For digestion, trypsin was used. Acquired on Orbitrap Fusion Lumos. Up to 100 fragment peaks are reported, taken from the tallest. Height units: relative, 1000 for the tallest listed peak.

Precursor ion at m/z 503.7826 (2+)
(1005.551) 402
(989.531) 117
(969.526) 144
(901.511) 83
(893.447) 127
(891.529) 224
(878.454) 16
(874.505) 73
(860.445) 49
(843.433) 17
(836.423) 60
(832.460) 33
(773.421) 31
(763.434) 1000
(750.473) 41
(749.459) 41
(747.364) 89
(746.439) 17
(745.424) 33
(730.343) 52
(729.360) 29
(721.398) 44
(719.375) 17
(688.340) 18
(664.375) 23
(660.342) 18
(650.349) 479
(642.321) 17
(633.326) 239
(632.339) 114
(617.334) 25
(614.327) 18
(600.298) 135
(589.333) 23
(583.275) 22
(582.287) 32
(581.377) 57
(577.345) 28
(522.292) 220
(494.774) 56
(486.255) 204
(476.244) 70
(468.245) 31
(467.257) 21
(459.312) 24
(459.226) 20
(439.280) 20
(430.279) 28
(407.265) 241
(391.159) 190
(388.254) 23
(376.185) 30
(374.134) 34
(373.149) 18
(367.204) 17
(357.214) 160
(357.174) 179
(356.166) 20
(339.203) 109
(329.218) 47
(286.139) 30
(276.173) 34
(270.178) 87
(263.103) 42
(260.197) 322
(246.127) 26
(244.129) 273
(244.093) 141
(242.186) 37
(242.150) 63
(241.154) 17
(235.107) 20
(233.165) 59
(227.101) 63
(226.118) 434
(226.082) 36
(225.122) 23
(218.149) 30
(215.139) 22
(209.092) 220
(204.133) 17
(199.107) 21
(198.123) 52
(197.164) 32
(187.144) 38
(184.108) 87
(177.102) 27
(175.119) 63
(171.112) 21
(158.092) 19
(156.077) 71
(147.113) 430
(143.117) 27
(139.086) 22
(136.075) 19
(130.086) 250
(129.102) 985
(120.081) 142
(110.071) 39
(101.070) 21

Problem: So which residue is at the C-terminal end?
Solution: Lysine [K].

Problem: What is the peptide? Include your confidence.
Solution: DKIQDFLK
Certainty: 0.90

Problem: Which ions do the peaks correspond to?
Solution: {"y1": 147.113, "y2": 260.197, "y3": 407.265, "y4": 522.292, "y5": 650.349, "y6": 763.434, "y7": 891.529, "b2": 244.129, "b3": 357.214, "b5": 600.298, "b6": 747.364, "b7": 860.445, "y1-H2O": 129.102, "y1-NH3": 130.086, "y2-H2O": 242.186, "y5-H2O": 632.339, "y5-NH3": 633.326, "y6-H2O": 745.424, "y7-NH3": 874.505, "b2-H2O": 226.118, "b2-NH3": 227.101, "b3-H2O": 339.203, "b4-H2O": 467.257, "b4-NH3": 468.245, "b5-H2O": 582.287, "b5-NH3": 583.275, "b6-H2O": 729.360, "b6-NH3": 730.343, "a3": 329.218, "a6": 719.375, "a7": 832.460, "prec-H2O++": 494.774, "DF-CO internal": 235.107, "IQ internal": 242.150, "QD internal": 244.093, "DF internal": 263.103, "IQD internal": 357.174, "DFL internal": 376.185, "QDF internal": 391.159, "Q immonium": 101.070, "F immonium": 120.081}

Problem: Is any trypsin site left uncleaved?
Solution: 1 found, after K2.

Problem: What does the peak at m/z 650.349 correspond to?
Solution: m/z 650.349: y5, the last 5 residues (QDFLK), charge 1+.